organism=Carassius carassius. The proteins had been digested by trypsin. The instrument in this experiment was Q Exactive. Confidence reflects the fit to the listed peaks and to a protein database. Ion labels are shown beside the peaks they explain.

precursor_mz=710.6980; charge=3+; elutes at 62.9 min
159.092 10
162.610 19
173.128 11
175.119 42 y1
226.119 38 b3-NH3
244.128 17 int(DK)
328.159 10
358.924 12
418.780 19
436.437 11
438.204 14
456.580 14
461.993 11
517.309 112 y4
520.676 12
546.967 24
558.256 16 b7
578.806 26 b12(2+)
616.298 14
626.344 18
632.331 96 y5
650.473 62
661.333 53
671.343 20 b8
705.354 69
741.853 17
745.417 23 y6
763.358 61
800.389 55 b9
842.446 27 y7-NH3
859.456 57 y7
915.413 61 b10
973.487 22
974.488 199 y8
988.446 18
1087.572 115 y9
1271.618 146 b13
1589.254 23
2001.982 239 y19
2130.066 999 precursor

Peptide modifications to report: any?
Negative.

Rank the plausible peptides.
{"KGGGSGNLEDKIDNLDTQIR": "99%"}

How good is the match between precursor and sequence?
The m/z calculates to 710.6977, so the error is +0.4 ppm.

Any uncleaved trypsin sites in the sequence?
Cleavage did not occur after K1 and K11; the total is 2.

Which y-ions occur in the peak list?
y1, y4, y5, y6, y7, y8, y9 and y19.